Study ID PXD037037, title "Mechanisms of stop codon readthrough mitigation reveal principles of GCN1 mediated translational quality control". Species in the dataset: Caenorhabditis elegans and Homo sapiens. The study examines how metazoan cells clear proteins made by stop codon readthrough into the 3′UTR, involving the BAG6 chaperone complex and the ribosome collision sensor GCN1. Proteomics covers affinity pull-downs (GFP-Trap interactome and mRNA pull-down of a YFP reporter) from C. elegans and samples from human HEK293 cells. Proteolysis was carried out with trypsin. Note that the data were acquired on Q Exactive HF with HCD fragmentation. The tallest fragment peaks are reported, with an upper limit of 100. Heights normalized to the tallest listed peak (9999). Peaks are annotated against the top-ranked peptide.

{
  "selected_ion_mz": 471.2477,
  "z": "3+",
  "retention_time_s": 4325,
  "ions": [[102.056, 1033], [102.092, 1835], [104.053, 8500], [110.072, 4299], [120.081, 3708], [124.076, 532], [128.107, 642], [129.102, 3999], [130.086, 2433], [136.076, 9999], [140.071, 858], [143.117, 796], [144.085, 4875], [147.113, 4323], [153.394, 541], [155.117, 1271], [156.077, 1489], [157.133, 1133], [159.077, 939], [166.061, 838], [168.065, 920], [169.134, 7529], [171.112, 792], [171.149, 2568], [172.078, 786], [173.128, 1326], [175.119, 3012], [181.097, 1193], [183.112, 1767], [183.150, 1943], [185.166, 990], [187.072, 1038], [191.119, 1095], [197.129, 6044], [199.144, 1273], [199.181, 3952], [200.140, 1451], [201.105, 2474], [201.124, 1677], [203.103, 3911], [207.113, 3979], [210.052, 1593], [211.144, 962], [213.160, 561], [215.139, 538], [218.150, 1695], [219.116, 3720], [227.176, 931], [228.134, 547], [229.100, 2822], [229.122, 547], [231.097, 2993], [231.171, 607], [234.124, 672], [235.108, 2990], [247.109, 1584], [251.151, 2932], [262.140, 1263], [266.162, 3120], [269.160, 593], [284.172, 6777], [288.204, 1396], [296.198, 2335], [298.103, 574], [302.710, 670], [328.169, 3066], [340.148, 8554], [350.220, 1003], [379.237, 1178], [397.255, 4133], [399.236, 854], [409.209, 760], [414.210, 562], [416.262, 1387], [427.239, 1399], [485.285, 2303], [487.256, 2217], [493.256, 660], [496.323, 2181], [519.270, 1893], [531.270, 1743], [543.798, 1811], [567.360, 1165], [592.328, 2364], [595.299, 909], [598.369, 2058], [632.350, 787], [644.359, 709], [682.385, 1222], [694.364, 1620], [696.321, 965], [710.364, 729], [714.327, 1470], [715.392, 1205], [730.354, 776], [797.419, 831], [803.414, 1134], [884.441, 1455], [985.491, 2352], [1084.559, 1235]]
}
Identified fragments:
mz,ion
147.113,y1 +K
284.172,y2 +H
397.255,y3 +I
496.323,y4 +V
567.360,y5 +A
682.385,y6 +D
797.419,y7 +D
884.441,y8 +S
985.491,y9 +T
493.256,y9^2
1084.559,y10 +V
592.328,y11^2 +V
229.100,b2 +MP
328.169,b3 +V
427.239,b4 +V
730.354,b7 +TSD
129.102,y1-18
130.086,y1-17
266.162,y2-18
201.105,a2
296.198,internal PVV
350.220,internal VIH
104.053,Imm-M
110.072,Imm-H
Proposed peptides:
  MPVVTSDDAVIHK, 99%
Modifications: none
Precursor error: +2.5 ppm
Intensity explained: 32%
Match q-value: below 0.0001
Source protein: Regulator of microtubule dynamics protein 1 (CELE_F33H2.6, O62216)
Organism: Caenorhabditis elegans
Neutral mass: 1410.721 Da
Order taken from the database: M1-P2